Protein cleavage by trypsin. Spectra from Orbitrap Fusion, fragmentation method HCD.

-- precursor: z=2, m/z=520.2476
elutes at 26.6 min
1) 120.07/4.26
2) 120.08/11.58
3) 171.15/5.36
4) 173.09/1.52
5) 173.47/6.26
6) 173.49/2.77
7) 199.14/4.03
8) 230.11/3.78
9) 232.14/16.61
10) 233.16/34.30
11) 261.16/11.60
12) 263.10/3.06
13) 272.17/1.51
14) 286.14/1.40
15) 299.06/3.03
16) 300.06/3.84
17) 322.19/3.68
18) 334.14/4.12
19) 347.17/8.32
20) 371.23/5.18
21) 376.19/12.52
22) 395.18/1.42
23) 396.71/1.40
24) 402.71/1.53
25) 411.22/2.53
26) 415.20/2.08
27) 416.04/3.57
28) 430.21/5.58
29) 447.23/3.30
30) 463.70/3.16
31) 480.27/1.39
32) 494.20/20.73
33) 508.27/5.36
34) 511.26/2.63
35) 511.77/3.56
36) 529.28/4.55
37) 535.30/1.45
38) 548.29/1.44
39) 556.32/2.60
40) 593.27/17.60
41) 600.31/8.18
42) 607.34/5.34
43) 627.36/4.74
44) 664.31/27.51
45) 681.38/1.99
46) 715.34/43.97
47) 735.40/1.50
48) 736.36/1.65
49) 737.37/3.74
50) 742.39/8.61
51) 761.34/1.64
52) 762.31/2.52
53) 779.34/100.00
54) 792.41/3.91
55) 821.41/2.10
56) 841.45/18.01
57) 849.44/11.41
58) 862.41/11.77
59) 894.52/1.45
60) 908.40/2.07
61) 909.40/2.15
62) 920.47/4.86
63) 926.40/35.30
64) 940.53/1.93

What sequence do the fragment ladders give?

The precursor at m/z 520.2476 with charge 2+ has a neutral mass of 1038.481 Da.

Reading from the C-terminal end, the y series starts at water plus a proton (19.018):
y2 232.14: +213.12 = a gap consistent with G + R, or N + V
y3 347.17: +115.03 = a mass that would fit D
y4 494.20: +147.03 = M(+15.99)
y5 593.27: +99.07 = V
y6 664.31: +71.04 = A
y7 779.34: +115.03 = D
y8 926.40: +147.06 = F
Going from the last y ion to the whole peptide (MH+): 113.09 = L/I

We read the b series from the N-terminus, starting from a proton (1.007):
b2 261.16: +260.15 = a gap consistent with F + L/I
b3 376.19: +115.03 = D
b4 447.23: +71.04 = A

Combined: LFDAVM[Oxidation][115.03][213.12]. These steps give only the mass of each gap. Read L as L or I.

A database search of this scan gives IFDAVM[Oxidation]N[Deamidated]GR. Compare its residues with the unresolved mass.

N[Deamidated] accounts for the 115.03 gap (calc. 115.027).
GR accounts for the 213.12 gap (calc. 213.123).
The whole peptide comes to 1038.480 Da, against 1038.481 measured.

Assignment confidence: near certain
Assigned peaks:
m/z 779.34: y7
m/z 715.34: y7-64
m/z 926.40: y8
m/z 233.16: a2
m/z 664.31: y6
m/z 494.20: y4
m/z 593.27: y5
m/z 232.14: y2
m/z 376.19: b3
m/z 862.41: y8-64
m/z 261.16: b2
m/z 120.08: F immonium
m/z 347.17: y3
m/z 600.31: y6-64
m/z 430.21: y4-64
m/z 529.28: y5-64
m/z 334.14: int FDA
m/z 447.23: b4
m/z 463.70: y8^2+
m/z 263.10: int FD
m/z 762.31: y7-17
m/z 909.40: y8-18 isotope
m/z 908.40: y8-18
m/z 286.14: int DAV